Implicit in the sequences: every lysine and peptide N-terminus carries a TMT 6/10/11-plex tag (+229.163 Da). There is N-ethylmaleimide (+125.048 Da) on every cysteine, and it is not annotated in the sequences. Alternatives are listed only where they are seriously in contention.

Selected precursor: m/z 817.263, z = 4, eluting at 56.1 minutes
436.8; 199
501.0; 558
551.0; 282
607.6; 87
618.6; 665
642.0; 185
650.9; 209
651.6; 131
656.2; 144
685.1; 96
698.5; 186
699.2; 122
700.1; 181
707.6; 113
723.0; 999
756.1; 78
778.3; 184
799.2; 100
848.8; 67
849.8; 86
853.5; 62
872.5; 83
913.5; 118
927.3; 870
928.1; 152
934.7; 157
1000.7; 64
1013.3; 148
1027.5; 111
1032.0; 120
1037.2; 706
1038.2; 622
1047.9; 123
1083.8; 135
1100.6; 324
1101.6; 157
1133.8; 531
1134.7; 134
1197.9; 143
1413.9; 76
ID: IKGDLDISIPKPEGDLKGPK
Estimated confidence: secure, 99%
Competing matches: n/a
PTMs: only the fixed ones
Formula: C135[13C]20H262N29[15N]5O40
Calculated mass: 3265.0035 Da
Matched intensity: 66%
Cleavages seen: 8 of 19
Species: Mus musculus
Neutral mass: 3265.023 Da
Order taken from the database: I1-D4, L5-D6, P10-K11, P12-E13, G14-D15, L16-K20
Labelled peaks: 436.8: b4^2+; 501.0: y5^2+; 551.0: b6^2+; 607.6: b7^2+; 618.6: y11^3+; 650.9: b8^2+; 656.2: y12^3+ or b12^3+; 700.1: y9^2+; 707.6: b9^2+; 723.0: y14^3+; 799.2: y16^3+; 872.5: b4; 927.3: y11^2+; 934.7: b11^2+; 1000.7: y5; 1027.5: y13^2+; 1047.9: b13^2+; 1083.8: y14^2+; 1100.6: b6; 1101.6: b6 13C; 1133.8: b15^2+; 1197.9: y16^2+; 1413.9: b9

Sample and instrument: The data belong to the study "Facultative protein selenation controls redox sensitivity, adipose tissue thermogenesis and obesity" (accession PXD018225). The biological material was derived from Mus musculus. Peptides were generated by digestion with trypsin. MS instrument: LTQ Orbitrap Velos | fragmentation: CID. MS2 resolution: low (0.5 m/z tolerance).